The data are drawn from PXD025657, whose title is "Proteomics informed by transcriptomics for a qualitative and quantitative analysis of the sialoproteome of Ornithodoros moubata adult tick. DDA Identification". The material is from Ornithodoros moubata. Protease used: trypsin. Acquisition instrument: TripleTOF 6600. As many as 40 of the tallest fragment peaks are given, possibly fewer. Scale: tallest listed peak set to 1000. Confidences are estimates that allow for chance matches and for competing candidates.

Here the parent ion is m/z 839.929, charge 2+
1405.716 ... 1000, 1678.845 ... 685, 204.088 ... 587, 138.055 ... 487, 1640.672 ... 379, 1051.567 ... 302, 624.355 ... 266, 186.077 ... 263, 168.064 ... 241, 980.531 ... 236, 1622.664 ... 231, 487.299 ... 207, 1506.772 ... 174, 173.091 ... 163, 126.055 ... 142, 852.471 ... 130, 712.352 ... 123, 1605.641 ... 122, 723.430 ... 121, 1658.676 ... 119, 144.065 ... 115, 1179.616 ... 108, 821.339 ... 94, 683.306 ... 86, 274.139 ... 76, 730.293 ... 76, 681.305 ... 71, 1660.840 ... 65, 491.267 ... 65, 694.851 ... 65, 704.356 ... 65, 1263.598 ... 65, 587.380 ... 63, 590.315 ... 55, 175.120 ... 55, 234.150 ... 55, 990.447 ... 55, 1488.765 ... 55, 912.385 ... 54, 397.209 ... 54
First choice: TATPEQAQEVHAQLR 99%
Modified residues: none
Intensity explained: 51%
Backbone bonds with an ion: 11 of 14
Neutral mass: 1677.843 Da
Fragment matches: 173.091 b2, 175.120 y1, 274.139 b3, 487.299 y4, 590.315 y10^2+, 624.355 y5, 694.851 y12-NH3^2+, 723.430 y6, 852.471 y7, 980.531 y8, 1051.567 y9, 1179.616 y10, 1263.598 b12, 1405.716 y12, 1488.765 y13-H2O, 1506.772 y13, 1678.845 prec